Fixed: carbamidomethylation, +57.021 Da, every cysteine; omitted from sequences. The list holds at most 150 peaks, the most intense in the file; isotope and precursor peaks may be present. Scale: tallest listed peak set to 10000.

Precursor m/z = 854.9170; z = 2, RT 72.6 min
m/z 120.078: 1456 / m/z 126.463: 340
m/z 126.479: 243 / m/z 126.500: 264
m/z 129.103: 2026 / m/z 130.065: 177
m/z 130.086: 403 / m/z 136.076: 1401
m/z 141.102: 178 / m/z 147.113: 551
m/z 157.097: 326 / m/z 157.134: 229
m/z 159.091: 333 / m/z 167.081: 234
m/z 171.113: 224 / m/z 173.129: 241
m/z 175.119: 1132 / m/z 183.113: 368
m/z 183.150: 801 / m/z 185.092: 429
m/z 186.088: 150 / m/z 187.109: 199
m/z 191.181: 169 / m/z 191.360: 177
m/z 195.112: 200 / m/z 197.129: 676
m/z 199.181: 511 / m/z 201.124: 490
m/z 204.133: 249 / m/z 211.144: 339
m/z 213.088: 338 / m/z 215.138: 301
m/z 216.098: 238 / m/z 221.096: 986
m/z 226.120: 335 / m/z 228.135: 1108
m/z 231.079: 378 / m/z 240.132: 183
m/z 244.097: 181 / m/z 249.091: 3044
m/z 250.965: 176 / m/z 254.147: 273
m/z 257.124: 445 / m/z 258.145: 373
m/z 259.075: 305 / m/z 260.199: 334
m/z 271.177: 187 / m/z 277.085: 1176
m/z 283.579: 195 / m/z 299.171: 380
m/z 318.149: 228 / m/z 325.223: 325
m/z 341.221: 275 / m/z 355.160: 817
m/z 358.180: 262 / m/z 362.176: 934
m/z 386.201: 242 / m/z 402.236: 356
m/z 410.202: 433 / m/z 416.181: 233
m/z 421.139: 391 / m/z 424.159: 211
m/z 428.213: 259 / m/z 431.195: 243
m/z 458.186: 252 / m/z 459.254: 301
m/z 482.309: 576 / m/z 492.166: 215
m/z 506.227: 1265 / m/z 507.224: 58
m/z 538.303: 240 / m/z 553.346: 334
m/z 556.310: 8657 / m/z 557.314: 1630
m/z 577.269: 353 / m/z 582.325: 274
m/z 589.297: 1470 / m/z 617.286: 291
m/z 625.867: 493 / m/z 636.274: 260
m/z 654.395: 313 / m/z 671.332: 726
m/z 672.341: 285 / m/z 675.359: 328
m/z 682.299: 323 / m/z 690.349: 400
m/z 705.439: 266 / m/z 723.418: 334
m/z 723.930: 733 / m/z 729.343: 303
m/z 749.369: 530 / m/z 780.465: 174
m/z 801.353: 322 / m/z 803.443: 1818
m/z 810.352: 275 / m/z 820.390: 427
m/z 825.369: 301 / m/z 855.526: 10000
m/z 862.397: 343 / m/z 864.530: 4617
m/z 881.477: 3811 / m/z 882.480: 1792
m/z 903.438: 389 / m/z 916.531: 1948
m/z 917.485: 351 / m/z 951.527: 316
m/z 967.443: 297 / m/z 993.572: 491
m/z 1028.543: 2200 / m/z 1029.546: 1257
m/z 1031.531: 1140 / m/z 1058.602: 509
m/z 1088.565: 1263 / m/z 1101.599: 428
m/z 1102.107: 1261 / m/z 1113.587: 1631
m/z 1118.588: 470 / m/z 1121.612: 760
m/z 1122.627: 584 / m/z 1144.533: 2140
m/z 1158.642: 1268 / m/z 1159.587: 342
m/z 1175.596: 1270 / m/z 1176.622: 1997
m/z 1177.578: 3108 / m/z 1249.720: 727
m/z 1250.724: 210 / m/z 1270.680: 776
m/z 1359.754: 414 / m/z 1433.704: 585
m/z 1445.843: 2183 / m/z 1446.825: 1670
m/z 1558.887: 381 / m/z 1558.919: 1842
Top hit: M[+15.9949]ESGLFFPIDPGPSAK [0.99]
Modifications: oxidation on M1
Error: +1.0 ppm
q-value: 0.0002
From protein: D-lactate dehydrogenase (cytochrome) (SMACR_05268, A0A8S9A7X4)
Residues: 239-254
Species: Sordaria macrospora
Measured neutral mass: 1707.819 Da
Order not fixed by the main ion series: M1-E2, S3-G4, P8-I9, P13-A15
Fragment assignments: 120.078: imm(F) | 129.103: y1-H2O | 130.086: y1-NH3 | 147.113: y1 | 201.124: y2-NH3 | 213.088: b2-CH4SO | 240.132: internal-SGL-H2O | 249.091: a2 | 258.145: internal-SGL | 259.075: b2-H2O | 277.085: b2 | 402.236: y4 | 410.202: internal-PGPSA | 421.139: b4 | 459.254: y5 | 538.303: y6-H2O | 556.310: y6 | 557.314: y6 iso1 | 671.332: y7 | 672.341: y7 iso1 | 810.352: b7-H2O | 881.477: y9 | 882.480: y9 iso1 | 1028.543: y10 | 1029.546: y10 iso1 | 1175.596: y11 | 1270.680: y12-H2O

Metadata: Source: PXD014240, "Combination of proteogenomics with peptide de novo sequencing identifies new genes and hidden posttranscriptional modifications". The material is from Sordaria macrospora. The sample: strain: R19027 (wild type); genotype: wild type; genome: PRJNA391581; material: mycelium; time: 7 days; medium: BMM liquid medium; method: trypsin digestion, pH 8. Digestion: trypsin.